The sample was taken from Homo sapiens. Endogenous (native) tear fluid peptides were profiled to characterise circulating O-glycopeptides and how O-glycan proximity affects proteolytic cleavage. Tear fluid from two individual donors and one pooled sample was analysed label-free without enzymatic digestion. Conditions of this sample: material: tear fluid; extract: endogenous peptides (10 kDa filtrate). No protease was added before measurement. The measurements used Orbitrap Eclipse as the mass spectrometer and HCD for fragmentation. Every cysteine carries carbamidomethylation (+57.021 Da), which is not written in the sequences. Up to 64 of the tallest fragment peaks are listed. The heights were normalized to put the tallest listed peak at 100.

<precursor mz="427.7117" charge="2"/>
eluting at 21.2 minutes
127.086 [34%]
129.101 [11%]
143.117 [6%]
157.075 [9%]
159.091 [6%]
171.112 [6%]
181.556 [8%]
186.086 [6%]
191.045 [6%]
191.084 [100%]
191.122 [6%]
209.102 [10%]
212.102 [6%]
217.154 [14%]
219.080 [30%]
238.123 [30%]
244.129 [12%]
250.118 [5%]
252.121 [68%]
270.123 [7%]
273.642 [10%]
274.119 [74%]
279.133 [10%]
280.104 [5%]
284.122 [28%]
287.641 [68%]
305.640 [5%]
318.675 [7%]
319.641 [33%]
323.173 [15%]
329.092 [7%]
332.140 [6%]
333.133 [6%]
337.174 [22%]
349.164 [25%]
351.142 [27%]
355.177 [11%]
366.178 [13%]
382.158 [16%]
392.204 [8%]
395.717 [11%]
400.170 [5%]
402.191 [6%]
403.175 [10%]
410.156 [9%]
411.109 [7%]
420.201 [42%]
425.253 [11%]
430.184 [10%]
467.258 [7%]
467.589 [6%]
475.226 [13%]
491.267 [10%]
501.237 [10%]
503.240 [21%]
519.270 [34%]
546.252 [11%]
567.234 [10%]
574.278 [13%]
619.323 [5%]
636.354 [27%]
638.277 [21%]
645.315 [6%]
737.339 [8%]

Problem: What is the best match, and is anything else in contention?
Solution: M(+15.99)APNHAVV (98%)

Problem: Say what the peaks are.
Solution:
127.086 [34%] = ?
129.101 [11%] = ?
143.117 [6%] = ?
157.075 [9%] = ?
159.091 [6%] = ?
171.112 [6%] = ?
181.556 [8%] = ?
186.086 [6%] = ?
191.045 [6%] = ?
191.084 [100%] = a2+
191.122 [6%] = ?
209.102 [10%] = ?
212.102 [6%] = ?
217.154 [14%] = y2+
219.080 [30%] = b2+
238.123 [30%] = ?
244.129 [12%] = ?
250.118 [5%] = ?
252.121 [68%] = ?
270.123 [7%] = ?
273.642 [10%] = ?
274.119 [74%] = ?
279.133 [10%] = ?
280.104 [5%] = ?
284.122 [28%] = b5++
287.641 [68%] = ?
305.640 [5%] = ?
318.675 [7%] = y6++
319.641 [33%] = b6++
323.173 [15%] = ?
329.092 [7%] = ?
332.140 [6%] = ?
333.133 [6%] = ?
337.174 [22%] = ?
349.164 [25%] = int PNH
351.142 [27%] = ?
355.177 [11%] = ?
366.178 [13%] = b4-CH4SO+
382.158 [16%] = ?
392.204 [8%] = ?
395.717 [11%] = precursor-CH4SO++
400.170 [5%] = ?
402.191 [6%] = ?
403.175 [10%] = ?
410.156 [9%] = ?
411.109 [7%] = ?
420.201 [42%] = int APNH
425.253 [11%] = y4+
430.184 [10%] = b4+
467.258 [7%] = ?
467.589 [6%] = ?
475.226 [13%] = ?
491.267 [10%] = ?
501.237 [10%] = ?
503.240 [21%] = b5-CH4SO+
519.270 [34%] = int PNHAV
546.252 [11%] = ?
567.234 [10%] = b5+
574.278 [13%] = b6-CH4SO+
619.323 [5%] = y6-NH3+
636.354 [27%] = y6+
638.277 [21%] = b6+
645.315 [6%] = ?
737.339 [8%] = b7+

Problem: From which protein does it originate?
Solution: Lactotransferrin (LTF, P02788), residues 612 to 619.